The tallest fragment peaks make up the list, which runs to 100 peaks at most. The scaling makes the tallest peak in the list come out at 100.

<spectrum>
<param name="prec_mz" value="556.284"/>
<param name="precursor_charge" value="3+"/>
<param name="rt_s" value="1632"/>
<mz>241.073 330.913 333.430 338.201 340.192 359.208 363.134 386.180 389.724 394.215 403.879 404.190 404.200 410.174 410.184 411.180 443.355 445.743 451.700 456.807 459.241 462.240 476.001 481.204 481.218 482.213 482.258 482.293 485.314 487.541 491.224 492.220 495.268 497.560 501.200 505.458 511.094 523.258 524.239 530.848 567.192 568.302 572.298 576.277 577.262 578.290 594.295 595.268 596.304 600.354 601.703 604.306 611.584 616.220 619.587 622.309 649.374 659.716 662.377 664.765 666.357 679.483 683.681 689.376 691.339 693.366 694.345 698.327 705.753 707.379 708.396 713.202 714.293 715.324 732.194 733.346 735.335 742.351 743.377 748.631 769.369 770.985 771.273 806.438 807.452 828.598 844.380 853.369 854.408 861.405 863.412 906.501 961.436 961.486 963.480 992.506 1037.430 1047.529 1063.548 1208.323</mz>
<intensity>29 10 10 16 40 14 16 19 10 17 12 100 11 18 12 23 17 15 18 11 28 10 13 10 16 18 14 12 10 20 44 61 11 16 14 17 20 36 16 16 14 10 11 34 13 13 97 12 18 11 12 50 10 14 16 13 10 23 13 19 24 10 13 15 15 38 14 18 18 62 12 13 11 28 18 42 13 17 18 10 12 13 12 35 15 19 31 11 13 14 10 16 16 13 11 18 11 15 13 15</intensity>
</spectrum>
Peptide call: IATGHNIVQELSPC(+57.02)K - very strong
Modified residues: carbamidomethylation on C14
Matched intensity: 28%
Bond coverage: 8 of 14
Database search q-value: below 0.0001
Neutral mass: 1665.830 Da
Peak assignments:
m/z 386.18: y3-H2O
m/z 404.20: y3
m/z 410.17: int TGHN
m/z 459.24: b9-NH3++
m/z 462.24: b5-H2O
m/z 491.22: y4
m/z 576.28: b6-H2O
m/z 577.26: b6-NH3
m/z 594.30: b6
m/z 604.31: y5
m/z 689.38: b7-H2O
m/z 691.34: y12++
m/z 707.38: b7
m/z 733.35: y6
m/z 806.44: b8
m/z 844.38: y7-NH3
m/z 861.41: y7
m/z 1063.55: b10

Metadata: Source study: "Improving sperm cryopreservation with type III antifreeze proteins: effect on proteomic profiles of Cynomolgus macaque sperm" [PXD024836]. Conditions of this sample: organism: Macaca fascicularis; material: sperm. The proteins underwent trypsin digestion. Instrument of acquisition: timsTOF Pro.